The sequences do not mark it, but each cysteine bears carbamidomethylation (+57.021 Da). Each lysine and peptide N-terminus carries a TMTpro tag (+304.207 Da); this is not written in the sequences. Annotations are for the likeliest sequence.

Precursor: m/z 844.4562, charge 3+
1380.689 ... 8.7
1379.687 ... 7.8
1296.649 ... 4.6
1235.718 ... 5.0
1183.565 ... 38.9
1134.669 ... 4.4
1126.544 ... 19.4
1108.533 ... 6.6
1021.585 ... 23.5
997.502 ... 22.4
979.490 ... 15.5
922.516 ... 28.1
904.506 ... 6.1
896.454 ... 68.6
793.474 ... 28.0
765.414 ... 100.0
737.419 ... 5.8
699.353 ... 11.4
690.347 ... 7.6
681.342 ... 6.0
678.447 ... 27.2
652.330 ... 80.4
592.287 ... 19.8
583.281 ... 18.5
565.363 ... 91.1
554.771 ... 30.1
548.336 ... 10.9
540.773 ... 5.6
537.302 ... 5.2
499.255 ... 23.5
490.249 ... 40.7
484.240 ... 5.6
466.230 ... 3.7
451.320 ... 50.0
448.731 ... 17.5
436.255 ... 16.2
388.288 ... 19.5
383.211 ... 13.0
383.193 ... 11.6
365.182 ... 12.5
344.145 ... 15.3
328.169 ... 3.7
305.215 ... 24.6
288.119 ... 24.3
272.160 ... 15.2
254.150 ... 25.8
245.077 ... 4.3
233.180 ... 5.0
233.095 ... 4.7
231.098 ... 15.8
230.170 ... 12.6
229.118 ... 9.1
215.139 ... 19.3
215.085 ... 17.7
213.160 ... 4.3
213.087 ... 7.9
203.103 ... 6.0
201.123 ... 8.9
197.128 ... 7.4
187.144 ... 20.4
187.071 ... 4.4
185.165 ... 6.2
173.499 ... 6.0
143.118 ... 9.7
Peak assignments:
451.320  y1
565.363  y2
678.447  y3
793.474  y4
922.516  y5
1021.585  y6
1134.669  y7
1235.718  y8
436.255  b1
537.302  b2
652.330  b3
765.414  b4
896.454  b5
997.502  b6
1126.544  b7
1183.565  b8
1296.649  b9
548.336  y2-NH3
904.506  y5-H2O
979.490  b6-H2O
1108.533  b7-H2O
1379.687  b10-H2O
737.419  a4
185.165  internal IV-CO
187.071  internal EG
187.144  internal IT-CO
197.128  internal IT-H2O
201.123  internal DI-CO
203.103  internal TE-CO
213.087  internal TE-H2O
213.160  internal IV
215.085  internal MT-H2O
215.139  internal IT
229.118  internal DI
231.098  internal TE
233.095  internal MT
245.077  internal ED
254.150  internal GIT-H2O
272.160  internal GIT
288.119  internal TEG
344.145  internal VED
305.215  whole tag
1380.689  b10-H2O isotope
First choice: MTDIMTEGITIVEDINK
Assignment confidence: very strong, 99%
Bonds covered: 16 of 16 | Protein: Syntaxin-binding protein 1 (Stxbp1, P61765) | Residues: 47-63 | Protein's organism: Rattus norvegicus | Order not fixed by the main ion series: none

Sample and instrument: Taxonomy: Rattus norvegicus. Experimental condition: material: whole brain. The digestion used trypsin. The peptide ions were fragmented by HCD; the mass spectrometer was Orbitrap Fusion.